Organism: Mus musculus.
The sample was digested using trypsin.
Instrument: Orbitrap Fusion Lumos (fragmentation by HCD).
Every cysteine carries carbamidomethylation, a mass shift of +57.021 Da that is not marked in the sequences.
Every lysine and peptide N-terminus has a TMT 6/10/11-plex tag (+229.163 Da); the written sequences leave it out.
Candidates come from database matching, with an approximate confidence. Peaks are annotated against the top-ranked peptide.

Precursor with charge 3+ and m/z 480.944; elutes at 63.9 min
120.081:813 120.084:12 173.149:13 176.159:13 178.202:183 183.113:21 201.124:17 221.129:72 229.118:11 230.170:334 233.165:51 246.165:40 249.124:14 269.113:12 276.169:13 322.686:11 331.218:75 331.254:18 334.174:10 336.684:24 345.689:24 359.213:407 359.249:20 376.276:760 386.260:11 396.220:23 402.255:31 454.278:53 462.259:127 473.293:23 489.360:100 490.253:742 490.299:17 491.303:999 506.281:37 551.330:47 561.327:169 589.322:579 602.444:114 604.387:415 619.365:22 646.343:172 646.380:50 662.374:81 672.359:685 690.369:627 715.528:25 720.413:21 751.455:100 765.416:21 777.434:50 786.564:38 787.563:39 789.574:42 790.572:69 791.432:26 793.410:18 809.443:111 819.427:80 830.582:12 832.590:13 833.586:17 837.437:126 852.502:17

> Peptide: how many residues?
The peptide is 8 residues long.

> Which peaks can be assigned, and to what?
376.28 -> y1 +K, 491.30 -> y2 +D, 604.39 -> y3 +L, 751.46 -> y4 +F, 852.50 -> y5 +T, 359.21 -> b1 +E, 490.25 -> b2 +M, 589.32 -> b3 +V, 690.37 -> b4 +T, 837.44 -> b5 +F, 359.25 -> y1-17, 473.29 -> y2-18, 672.36 -> b4-18, 819.43 -> b5-18, 331.22 -> a1, 462.26 -> a2, 561.33 -> a3, 662.37 -> a4, 809.44 -> a5, 183.11 -> VT-18 internal, 201.12 -> VT internal, 221.13 -> TF-28 internal, 229.12 -> LD internal, 249.12 -> TF internal, 120.08 -> imm(F), 230.17 -> intact tag

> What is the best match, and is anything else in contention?
1. EMVTFLDK (confidence 0.99)

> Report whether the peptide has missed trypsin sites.
The peptide contains none.

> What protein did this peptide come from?
Bifunctional epoxide hydrolase 2 (Ephx2, P34914), residues 314 to 321.

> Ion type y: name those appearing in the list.
y1, y2, y3, y4 and y5.